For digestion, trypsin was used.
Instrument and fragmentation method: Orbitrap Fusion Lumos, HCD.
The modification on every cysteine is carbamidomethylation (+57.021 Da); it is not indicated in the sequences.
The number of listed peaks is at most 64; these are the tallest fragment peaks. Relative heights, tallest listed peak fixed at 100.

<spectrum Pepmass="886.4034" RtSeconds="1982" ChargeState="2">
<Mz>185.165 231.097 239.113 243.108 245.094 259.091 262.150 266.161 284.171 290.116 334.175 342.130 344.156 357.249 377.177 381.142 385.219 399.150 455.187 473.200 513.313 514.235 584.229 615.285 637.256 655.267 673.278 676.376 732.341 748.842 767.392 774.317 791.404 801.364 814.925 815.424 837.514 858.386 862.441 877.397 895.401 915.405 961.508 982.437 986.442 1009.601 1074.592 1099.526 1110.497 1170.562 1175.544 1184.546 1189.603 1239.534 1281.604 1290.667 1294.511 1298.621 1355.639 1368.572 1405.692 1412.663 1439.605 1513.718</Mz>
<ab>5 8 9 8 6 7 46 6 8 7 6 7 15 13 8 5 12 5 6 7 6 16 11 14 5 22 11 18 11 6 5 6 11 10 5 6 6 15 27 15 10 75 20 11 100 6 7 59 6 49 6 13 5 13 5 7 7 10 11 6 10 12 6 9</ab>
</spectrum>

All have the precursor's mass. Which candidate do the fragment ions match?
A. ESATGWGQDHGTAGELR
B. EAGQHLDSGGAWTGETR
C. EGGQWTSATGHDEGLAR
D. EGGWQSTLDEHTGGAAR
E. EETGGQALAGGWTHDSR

Answer: E
For the b and y ions, the match counts are 0 for A, 1 for B, 0 for C, 0 for D and 16 for E.

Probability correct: 0.99
Peaks accounted for: 231.097: a2; 239.113: internal-TH; 243.108: internal-GGQ; 259.091: b2; 262.150: y2; 342.130: b3-H2O; 344.156: internal-TGGQ; 377.177: y3; 399.150: b4-H2O; 514.235: y4; 584.229: b6-H2O; 615.285: y5; 655.267: b7-H2O; 673.278: b7; 748.842: y15-NH3²⁺; 801.364: y6; 858.386: y7; 877.397: p-H2O²⁺; 915.405: y8; 986.442: y9; 1099.526: y10; 1170.562: y11; 1281.604: y12-NH3; 1298.621: y12; 1355.639: y13; 1412.663: y14; 1513.718: y15